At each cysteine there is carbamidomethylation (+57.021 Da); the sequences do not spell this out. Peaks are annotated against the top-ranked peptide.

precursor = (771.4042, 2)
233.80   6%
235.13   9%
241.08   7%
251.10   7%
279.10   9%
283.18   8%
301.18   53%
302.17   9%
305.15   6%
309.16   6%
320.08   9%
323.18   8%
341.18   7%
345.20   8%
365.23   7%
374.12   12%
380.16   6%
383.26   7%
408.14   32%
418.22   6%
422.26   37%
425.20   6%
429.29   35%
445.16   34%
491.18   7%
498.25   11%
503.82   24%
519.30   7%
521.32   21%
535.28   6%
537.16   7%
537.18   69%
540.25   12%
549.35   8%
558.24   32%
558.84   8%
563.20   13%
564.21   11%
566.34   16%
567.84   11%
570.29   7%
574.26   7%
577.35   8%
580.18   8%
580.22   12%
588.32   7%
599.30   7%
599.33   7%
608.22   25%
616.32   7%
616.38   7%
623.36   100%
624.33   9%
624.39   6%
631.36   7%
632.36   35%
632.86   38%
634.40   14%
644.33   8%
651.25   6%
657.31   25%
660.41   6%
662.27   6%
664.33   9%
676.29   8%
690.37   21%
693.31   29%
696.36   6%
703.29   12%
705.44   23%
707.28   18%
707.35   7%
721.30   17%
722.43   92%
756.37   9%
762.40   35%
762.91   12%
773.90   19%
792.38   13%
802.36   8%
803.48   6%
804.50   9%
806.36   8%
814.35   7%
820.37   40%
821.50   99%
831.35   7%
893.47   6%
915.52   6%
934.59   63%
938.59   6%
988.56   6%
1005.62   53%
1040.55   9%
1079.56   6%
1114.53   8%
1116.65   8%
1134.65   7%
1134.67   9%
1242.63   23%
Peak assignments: [(301.18, "y3"), (429.29, "y4"), (566.34, "y5"), (623.36, "y6"), (722.43, "y7"), (821.50, "y8"), (934.59, "y9"), (1005.62, "y10"), (1134.67, "y11"), (567.84, "y11(2+)"), (632.36, "y12(2+)"), (279.10, "b2"), (408.14, "b3"), (537.18, "b4"), (608.22, "b5"), (721.30, "b6"), (820.37, "b7"), (283.18, "y3-H2O"), (1116.65, "y11-H2O"), (558.84, "y11-H2O(2+)"), (703.29, "b6-H2O"), (802.36, "b7-H2O"), (251.10, "a2"), (580.22, "a5"), (693.31, "a6"), (792.38, "a7"), (762.40, "precursor-H2O(2+)"), (323.18, "internal-GHK"), (374.12, "internal-DEE"), (445.16, "internal-DEEA"), (632.86, "y12(2+) M+1")]
Likeliest peptide: YDEEALVVGHKPGK
How sure: 99%
Backbone bonds with an ion: 10 of 13; Source protein: Uncharacterized protein (EDS130_LOCUS8613, A0A813XKD7); Protein positions: 184-197; Neutral mass: 1540.794 Da; Residues whose order the peaks leave open: Y1-D2, P12-K14

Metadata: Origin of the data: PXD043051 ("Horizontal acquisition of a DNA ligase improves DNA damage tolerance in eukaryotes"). This sample is of Adineta vaga origin. The proteins had been digested by trypsin. Acquisition instrument: timsTOF Pro.